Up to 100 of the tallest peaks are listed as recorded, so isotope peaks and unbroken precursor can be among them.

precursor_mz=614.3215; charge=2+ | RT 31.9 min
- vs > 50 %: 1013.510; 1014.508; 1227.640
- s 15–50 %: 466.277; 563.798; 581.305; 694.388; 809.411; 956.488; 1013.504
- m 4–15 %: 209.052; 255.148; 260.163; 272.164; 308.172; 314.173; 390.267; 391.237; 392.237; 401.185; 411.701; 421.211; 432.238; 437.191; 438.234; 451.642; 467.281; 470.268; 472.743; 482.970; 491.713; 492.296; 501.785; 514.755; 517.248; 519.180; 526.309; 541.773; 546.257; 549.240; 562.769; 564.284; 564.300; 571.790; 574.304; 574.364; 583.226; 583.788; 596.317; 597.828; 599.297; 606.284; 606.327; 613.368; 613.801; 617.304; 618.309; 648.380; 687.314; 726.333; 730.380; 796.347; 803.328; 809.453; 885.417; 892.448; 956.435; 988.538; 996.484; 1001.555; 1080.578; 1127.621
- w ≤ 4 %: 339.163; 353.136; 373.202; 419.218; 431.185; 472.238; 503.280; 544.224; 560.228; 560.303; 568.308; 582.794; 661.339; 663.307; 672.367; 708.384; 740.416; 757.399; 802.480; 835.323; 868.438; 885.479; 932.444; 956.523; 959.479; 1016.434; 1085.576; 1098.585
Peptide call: TLGFDIDYRK
ID confidence: high, 99%
Modifications: none; Formula: C56H86N14O17; Theoretical neutral mass: 1226.6295 Da; Precursor error: -0.9 ppm; Bonds covered: 7 of 9; Protein: NYN domain-containing protein (BruAb1_0666, Q57E93); Taxon: Brucella abortus; Measured neutral mass: 1226.628 Da; Order taken from the database: Y8-K10
Assignments:
m/z 272.164: b3
m/z 466.277: y3
m/z 467.281: y3 M+1
m/z 563.798: y9^2
m/z 564.284: y4-NH3
m/z 564.300: y9^2 M+1
m/z 581.305: y4
m/z 694.388: y5
m/z 809.411: y6
m/z 956.488: y7
m/z 996.484: y8-NH3
m/z 1013.504: y8
m/z 1227.640: prec

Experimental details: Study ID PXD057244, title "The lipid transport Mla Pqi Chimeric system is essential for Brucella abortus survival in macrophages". The sample was sourced from Brucella abortus. Experimental condition: material: cell lysate; extract: Strep-tag affinity pull-down of MpcA (MagStrep XT beads). Digestion was done with trypsin. Instrument = timsTOF Pro.